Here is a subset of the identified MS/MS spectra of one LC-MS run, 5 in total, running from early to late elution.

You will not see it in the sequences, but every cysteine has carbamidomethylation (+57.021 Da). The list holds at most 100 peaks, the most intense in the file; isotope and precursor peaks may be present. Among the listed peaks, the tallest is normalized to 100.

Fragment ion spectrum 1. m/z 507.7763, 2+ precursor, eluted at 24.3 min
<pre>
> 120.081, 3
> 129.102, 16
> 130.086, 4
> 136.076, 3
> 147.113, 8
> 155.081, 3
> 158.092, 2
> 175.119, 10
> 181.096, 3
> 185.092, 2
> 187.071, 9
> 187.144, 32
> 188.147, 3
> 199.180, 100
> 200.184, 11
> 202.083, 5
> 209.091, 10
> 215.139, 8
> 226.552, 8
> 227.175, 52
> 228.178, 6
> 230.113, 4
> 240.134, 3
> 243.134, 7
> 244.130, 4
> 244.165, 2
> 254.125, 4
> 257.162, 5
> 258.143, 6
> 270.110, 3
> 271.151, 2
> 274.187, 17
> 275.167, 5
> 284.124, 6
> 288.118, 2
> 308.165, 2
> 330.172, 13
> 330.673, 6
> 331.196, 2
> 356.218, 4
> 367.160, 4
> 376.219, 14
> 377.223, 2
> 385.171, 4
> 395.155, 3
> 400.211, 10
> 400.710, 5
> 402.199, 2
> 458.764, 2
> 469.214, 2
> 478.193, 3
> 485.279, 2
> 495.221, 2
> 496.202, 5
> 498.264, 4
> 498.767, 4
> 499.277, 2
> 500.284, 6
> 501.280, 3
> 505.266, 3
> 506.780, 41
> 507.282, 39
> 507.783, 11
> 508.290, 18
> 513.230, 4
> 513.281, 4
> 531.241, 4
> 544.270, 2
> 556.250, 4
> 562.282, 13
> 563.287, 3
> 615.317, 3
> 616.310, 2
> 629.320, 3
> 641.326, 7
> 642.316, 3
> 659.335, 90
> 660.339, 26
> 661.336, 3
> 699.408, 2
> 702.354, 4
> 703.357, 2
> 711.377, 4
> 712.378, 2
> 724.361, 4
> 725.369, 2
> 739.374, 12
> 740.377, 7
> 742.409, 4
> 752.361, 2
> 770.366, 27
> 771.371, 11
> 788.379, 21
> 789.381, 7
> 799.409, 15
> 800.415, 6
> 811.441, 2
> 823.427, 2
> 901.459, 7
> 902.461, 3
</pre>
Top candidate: LLEPGETQK [99%]
Share of listed intensity explained: 58%
Backbone bonds with an ion: 7 of 8
Stretches of unproven order: T7-Q8
Peak assignments:
y1: 147.11
y3: 376.22
y4: 505.27
y5: 562.28
y6: 659.34
y6²⁺: 330.17
y7: 788.38
y8: 901.46
b2: 227.18
b3: 356.22
y1-H2O: 129.10
y1-NH3: 130.09
y2-H2O: 257.16
y2-NH3: 258.14
y4-H2O²⁺: 244.13
y5-H2O: 544.27
y6-H2O: 641.33
y7-H2O: 770.37
a2: 199.18
parent-H2O²⁺: 498.77
int. PG: 155.08
int. GE: 187.07
int. LE-CO: 215.14
int. TQ: 230.11
int. LE: 243.13
int. GET-H2O: 270.11
int. EPG: 284.12
int. GET: 288.12
int. PGET: 385.17
int. PGETQ: 513.23
a2 iso1: 200.18
b2 iso1: 228.18
y6²⁺ iso1: 330.67
y3 iso1: 377.22
y5 iso1: 563.29
y6 iso1: 660.34
y6 iso2: 661.34
y7-H2O iso1: 771.37
y7 iso1: 789.38
y8 iso1: 902.46

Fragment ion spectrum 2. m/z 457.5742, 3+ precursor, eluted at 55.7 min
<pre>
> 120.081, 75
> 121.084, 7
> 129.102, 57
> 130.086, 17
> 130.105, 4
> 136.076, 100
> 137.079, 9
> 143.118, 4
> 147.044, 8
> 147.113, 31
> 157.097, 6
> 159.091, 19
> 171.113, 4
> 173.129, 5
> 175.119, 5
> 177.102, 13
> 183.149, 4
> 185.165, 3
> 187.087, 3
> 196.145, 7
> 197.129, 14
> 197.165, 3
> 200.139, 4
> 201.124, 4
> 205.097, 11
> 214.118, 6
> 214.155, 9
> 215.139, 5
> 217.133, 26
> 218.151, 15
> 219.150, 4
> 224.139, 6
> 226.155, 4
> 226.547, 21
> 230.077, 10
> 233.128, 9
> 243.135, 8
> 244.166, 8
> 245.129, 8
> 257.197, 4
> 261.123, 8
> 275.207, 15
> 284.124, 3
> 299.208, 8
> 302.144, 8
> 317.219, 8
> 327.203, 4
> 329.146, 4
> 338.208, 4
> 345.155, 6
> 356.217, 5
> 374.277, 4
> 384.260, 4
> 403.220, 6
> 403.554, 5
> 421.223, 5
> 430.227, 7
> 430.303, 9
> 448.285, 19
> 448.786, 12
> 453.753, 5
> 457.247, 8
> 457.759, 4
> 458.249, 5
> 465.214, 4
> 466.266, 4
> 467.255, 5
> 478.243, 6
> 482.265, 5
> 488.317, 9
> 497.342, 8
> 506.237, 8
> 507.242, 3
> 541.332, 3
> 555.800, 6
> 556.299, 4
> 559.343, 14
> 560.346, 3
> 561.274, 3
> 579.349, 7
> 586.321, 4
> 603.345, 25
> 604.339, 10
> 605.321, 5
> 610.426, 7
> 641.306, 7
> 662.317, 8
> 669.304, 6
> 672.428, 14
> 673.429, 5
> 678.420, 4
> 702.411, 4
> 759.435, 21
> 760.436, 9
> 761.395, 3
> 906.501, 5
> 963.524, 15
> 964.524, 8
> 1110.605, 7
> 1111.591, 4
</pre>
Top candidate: YPFGFGVDNVKK [99%]
Share of listed intensity explained: 60%
Backbone bonds with an ion: 11 of 11
Stretches of unproven order: none
Peak assignments:
y1: 147.11
y2: 275.21
y3: 374.28
y4: 488.32
y5: 603.35
y6: 702.41
y7: 759.44
y8: 906.50
y8²⁺: 453.75
y9: 963.52
y9²⁺: 482.27
y10: 1110.61
y10²⁺: 555.80
y11³⁺: 403.22
b2: 261.12
b4: 465.21
b6: 669.30
y1-H2O: 129.10
y1-NH3: 130.09
y2-H2O: 257.20
y5-NH3: 586.32
a2: 233.13
a6: 641.31
int. GV: 157.10
int. FG-CO: 177.10
int. FG: 205.10
int. NV: 214.12
int. PF-CO: 217.13
int. DN: 230.08
int. PF: 245.13
int. VDN: 329.15
int. PFGFG: 506.24
imm F: 120.08
imm Y: 136.08
imm F iso1: 121.08
y1-H2O iso1: 130.11
imm Y iso1: 137.08
y11³⁺ iso1: 403.55
int. PFGFG iso1: 507.24
y10²⁺ iso1: 556.30
y7 iso1: 760.44
y9 iso1: 964.52

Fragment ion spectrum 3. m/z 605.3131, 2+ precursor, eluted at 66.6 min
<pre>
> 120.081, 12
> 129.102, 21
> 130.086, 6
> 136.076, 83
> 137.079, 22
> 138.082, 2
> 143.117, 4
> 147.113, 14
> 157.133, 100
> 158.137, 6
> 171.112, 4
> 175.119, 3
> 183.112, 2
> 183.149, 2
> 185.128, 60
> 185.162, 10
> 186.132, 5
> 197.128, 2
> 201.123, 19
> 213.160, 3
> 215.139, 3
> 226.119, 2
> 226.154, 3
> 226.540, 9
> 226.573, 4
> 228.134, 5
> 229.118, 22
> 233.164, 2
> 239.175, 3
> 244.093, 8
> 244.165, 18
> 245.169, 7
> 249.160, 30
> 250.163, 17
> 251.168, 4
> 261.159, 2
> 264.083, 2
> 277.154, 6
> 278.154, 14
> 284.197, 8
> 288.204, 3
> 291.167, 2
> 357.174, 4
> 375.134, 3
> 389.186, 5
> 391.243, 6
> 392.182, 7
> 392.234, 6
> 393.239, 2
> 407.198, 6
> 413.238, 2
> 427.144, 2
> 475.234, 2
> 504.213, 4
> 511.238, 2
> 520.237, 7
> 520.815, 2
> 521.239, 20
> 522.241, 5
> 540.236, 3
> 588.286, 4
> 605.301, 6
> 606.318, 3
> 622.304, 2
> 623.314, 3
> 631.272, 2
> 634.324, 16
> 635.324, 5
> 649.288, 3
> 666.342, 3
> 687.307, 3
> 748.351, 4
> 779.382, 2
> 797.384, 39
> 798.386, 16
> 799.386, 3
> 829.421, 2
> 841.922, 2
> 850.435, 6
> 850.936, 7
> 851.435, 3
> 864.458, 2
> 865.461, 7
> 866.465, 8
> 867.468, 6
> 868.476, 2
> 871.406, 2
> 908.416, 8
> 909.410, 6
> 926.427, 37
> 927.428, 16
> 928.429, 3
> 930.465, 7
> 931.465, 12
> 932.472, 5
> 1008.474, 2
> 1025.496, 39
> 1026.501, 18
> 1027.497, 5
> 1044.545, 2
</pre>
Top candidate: AIVEYLNEMK [99%]
Share of listed intensity explained: 73%
Backbone bonds with an ion: 8 of 9
Stretches of unproven order: A1-I2
Peak assignments:
y1: 147.11
y2: 278.15
y3: 407.20
y4: 521.24
y5: 634.32
y6: 797.38
y7: 926.43
y8: 1025.50
b2: 185.13
b3: 284.20
b4: 413.24
y1-H2O: 129.10
y1-NH3: 130.09
y3-H2O: 389.19
y4-NH3: 504.21
y6-H2O: 779.38
y7-H2O: 908.42
y8-NH3: 1008.47
a2: 157.13
int. VE-CO: 201.12
int. IV: 213.16
int. LN: 228.13
int. VE: 229.12
int. NE: 244.09
int. YL-CO: 249.16
int. YL: 277.15
int. LNE: 357.17
int. NEM: 375.13
int. VEY: 392.18
int. EYLN: 520.24
imm Y: 136.08
imm Y iso1: 137.08
imm Y iso2: 138.08
a2 iso1: 158.14
b2 iso1: 186.13
y4 iso1: 522.24
y5 iso1: 635.32
y6 iso1: 798.39
y6 iso2: 799.39
y7 iso1: 927.43
y7 iso2: 928.43
y8 iso1: 1026.50
y8 iso2: 1027.50

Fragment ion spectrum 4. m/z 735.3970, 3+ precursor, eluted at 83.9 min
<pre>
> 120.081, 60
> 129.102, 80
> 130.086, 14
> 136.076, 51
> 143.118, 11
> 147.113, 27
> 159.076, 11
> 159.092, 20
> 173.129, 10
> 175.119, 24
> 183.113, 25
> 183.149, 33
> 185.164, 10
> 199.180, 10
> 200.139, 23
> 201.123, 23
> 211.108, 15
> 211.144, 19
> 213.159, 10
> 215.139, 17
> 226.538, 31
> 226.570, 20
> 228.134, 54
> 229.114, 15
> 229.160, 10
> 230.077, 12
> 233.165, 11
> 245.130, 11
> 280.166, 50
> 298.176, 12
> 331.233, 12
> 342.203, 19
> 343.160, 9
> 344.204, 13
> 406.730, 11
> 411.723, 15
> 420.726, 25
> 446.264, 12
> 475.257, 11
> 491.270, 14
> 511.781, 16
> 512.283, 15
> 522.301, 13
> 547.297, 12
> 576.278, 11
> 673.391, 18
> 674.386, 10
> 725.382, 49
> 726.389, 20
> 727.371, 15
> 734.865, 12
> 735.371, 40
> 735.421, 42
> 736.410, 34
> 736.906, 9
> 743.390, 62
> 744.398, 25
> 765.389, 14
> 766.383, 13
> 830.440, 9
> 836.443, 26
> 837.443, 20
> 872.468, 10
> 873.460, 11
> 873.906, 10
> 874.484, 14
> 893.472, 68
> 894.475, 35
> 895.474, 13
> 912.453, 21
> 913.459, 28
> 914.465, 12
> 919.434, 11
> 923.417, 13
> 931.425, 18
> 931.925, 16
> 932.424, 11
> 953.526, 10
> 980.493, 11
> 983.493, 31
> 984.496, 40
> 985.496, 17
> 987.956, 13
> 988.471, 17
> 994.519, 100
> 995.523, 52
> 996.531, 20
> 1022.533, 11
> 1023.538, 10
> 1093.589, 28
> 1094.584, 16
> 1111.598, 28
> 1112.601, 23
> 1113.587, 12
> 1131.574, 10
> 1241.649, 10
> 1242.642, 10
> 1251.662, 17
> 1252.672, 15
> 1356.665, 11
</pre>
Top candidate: ETGKDVLPISAVTGYNLDALK [99%]
Share of listed intensity explained: 46%
Backbone bonds with an ion: 11 of 20
Stretches of unproven order: E1-L7, S10-A11, N16-L17, A19-L20
Peak assignments:
y1: 147.11
y3: 331.23
y4: 446.26
y6: 673.39
y7: 836.44
y8: 893.47
y9: 994.52
y10: 1093.59
y10²⁺: 547.30
y12: 1251.66
b7: 743.39
b8²⁺: 420.73
b9: 953.53
b11: 1111.60
y1-H2O: 129.10
y1-NH3: 130.09
b7-H2O: 725.38
b8-H2O²⁺: 411.72
b10-H2O²⁺: 511.78
int. PIS-H2O: 280.17
int. PIS: 298.18
int. NLD: 343.16
imm Y: 136.08
b10-H2O²⁺ iso1: 512.28
b7-H2O iso1: 726.39
b7 iso1: 744.40
y7 iso1: 837.44
y8 iso1: 894.48
y8 iso2: 895.47
y9 iso1: 995.52
y9 iso2: 996.53
y10 iso1: 1094.58
b11 iso1: 1112.60
y12 iso1: 1252.67

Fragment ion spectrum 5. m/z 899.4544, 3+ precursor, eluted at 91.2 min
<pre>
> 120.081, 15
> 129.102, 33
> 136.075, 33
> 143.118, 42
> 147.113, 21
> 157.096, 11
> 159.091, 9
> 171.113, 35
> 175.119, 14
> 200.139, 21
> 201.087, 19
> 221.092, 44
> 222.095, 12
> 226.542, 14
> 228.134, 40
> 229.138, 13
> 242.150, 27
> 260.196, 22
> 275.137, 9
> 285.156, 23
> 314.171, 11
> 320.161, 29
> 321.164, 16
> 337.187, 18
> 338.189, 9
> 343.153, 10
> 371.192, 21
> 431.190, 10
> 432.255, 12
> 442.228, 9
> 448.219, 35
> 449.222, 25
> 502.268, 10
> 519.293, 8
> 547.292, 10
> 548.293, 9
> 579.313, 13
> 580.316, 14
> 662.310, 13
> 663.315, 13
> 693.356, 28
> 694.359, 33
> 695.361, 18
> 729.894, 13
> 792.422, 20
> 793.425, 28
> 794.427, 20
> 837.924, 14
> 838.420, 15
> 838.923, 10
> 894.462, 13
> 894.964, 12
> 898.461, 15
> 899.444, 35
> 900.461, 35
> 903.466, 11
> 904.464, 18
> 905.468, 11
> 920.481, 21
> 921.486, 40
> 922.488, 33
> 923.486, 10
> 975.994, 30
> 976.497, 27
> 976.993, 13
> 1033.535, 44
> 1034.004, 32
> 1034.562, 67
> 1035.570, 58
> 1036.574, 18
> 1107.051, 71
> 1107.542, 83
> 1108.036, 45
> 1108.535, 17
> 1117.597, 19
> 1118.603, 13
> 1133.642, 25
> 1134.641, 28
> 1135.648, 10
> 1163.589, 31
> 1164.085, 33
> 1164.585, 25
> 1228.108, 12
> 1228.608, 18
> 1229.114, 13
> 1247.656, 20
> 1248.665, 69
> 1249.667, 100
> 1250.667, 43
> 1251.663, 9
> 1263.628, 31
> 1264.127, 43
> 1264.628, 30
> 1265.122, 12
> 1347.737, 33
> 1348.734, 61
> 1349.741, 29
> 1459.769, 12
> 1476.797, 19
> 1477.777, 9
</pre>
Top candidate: AVAEIFDYLAQMEKEHTEFIRR [90%]
Share of listed intensity explained: 26%
Backbone bonds with an ion: 8 of 21
Stretches of unproven order: A1-V2, F6-D7, A10-R21
Peak assignments:
y1: 175.12
y13²⁺: 837.92
y14²⁺: 894.46
y15²⁺: 975.99
y17²⁺: 1107.05
y18²⁺: 1163.59
y19²⁺: 1228.11
y20²⁺: 1263.63
b2: 171.11
b3: 242.15
b4: 371.19
a2: 143.12
int. AEI: 314.17
imm F: 120.08
imm Y: 136.08
y13²⁺ iso1: 838.42
y13²⁺ iso2: 838.92
y14²⁺ iso1: 894.96
y15²⁺ iso1: 976.50
y15²⁺ iso2: 976.99
y18²⁺ iso1: 1164.09
y18²⁺ iso2: 1164.59
y19²⁺ iso1: 1228.61
y19²⁺ iso2: 1229.11
y20²⁺ iso1: 1264.13
y20²⁺ iso2: 1264.63
y20²⁺ iso3: 1265.12

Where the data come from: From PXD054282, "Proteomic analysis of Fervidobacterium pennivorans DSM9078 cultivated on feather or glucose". Taxonomy: Fervidobacterium pennivorans DSM 9078. The sample: strain: DSM 9078; genome: CP003260. Digestion: trypsin. Tandem mass spectra were obtained on Orbitrap Exploris 480.